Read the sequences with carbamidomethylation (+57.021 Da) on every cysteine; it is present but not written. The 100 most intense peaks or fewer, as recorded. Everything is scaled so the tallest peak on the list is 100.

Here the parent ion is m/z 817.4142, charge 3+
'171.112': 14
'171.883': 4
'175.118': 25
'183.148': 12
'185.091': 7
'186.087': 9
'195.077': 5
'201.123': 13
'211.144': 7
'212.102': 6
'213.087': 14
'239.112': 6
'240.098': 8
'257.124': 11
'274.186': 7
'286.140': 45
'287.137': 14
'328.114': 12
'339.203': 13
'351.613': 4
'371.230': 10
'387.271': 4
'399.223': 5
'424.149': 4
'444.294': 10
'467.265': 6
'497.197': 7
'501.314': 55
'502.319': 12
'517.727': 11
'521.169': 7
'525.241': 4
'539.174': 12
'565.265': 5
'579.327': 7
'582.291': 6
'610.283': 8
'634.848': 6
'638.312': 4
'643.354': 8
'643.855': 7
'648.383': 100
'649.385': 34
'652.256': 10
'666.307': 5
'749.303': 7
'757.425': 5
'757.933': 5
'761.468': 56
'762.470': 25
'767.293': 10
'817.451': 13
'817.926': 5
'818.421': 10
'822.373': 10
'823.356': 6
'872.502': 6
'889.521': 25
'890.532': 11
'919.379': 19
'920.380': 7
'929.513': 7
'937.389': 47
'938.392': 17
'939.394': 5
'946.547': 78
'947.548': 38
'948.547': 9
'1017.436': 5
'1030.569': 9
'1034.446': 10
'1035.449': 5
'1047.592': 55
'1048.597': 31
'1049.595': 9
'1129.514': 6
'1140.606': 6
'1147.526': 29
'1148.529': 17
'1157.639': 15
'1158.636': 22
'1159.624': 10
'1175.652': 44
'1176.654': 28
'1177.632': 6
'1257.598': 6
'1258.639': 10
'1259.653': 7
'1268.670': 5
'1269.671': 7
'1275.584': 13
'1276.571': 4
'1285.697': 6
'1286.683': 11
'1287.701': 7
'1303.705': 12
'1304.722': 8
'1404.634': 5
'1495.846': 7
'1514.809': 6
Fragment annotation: 175.12 -> y1 +R, 274.19 -> y2 +V, 387.27 -> y3 +L, 444.29 -> y4 +G, 501.31 -> y5 +G, 648.38 -> y6 +F, 761.47 -> y7 +L, 889.52 -> y8 +Q, 946.55 -> y9 +G, 1047.59 -> y10 +T, 1175.65 -> y11 +Q, 1303.71 -> y12 +Q, 757.43 -> y14^2 +PL, 171.11 -> b2 +GL, 286.14 -> b3 +D, 399.22 -> b4 +L, 610.28 -> b7 +N(-nh3)GG, 937.39 -> b10 +PDD, 1034.45 -> b11 +P, 1147.53 -> b12 +L, 1275.58 -> b13 +Q, 872.50 -> y8-NH3, 929.51 -> y9-NH3, 1030.57 -> y10-NH3, 1157.64 -> y11-H2O, 1158.64 -> y11-NH3, 579.33 -> y11-H2O^2, 1285.70 -> y12-H2O, 1286.68 -> y12-NH3, 643.35 -> y12-H2O^2, 1495.85 -> y14-H2O, 919.38 -> b10-H2O, 1129.51 -> b12-H2O, 371.23 -> a4, 582.29 -> a7, 183.15 -> internal PL-CO, 185.09 -> internal PD-CO, 186.09 -> internal GQ, 211.14 -> internal PL, 212.10 -> internal GGP, 213.09 -> internal PD, 257.12 -> internal QQ, 287.14 -> internal QTG, 328.11 -> internal PDD, 339.20 -> internal PLQ, 666.31 -> internal PDDPLQ, 502.32 -> y5 iso1, 643.86 -> y12-H2O^2 iso1, 649.39 -> y6 iso1, 757.93 -> y14^2 iso1, 762.47 -> y7 iso1, 890.53 -> y8 iso1, 920.38 -> b10-H2O iso1, 938.39 -> b10 iso1, 939.39 -> b10 iso2, 947.55 -> y9 iso1, 948.55 -> y9 iso2, 1035.45 -> b11 iso1, 1048.60 -> y10 iso1, 1049.60 -> y10 iso2, 1148.53 -> b12 iso1, 1176.65 -> y11 iso1
Top candidate: GLDLN(-nh3)GGPDDPLQQTGQLFGGLVR (70%); anything else (30%)
Measured neutral mass: 2449.221 Da

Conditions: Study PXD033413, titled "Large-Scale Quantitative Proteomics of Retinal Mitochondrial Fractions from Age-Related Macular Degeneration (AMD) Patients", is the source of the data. Origin (species): Homo sapiens. The sample: material: retinal pigment epithelium, organelle-enriched fraction; clinical group: early AMD (Minnesota Grading System stage 2). Proteins were subjected to digestion with trypsin. Spectra were acquired on Orbitrap Fusion Lumos.